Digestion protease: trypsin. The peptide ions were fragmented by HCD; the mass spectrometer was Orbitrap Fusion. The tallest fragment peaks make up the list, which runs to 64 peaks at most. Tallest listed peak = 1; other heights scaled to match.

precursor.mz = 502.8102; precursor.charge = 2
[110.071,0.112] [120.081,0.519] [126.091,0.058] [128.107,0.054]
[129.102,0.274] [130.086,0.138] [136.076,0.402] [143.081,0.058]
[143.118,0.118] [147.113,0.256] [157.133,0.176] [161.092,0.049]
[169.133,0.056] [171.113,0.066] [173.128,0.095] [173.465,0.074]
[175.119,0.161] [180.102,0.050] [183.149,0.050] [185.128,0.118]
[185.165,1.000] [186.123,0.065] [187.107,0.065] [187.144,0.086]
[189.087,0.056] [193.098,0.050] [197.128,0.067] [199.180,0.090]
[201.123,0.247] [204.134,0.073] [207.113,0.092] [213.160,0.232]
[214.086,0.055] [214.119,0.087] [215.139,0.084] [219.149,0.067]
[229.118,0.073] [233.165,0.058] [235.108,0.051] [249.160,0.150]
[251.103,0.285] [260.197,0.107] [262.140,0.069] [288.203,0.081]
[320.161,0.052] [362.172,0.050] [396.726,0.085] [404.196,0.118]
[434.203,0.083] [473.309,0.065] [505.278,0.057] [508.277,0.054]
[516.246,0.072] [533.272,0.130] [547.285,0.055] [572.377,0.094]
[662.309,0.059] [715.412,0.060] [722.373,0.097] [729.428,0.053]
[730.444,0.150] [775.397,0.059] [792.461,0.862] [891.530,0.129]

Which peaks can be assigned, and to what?
y1 +K at 147.113, y2 +I at 260.197, y4 +NV at 473.309, y5 +V at 572.377, y7 +GY at 792.461, y8 +V at 891.530, b2 +LV at 213.160, y1-H2O at 129.102, y1-NH3 at 130.086, a2 at 185.165, int. VGY at 320.161, int. GYVN at 434.203, imm Y at 136.076

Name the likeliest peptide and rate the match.
LVGYVNVIK
Reliability: very high, 99%

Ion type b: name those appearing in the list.
b2.

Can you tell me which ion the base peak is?
The m/z 185.165 peak is a2, meaning the first 2 residues (LV), charge 1+, minus CO.

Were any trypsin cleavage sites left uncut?
Count: 0.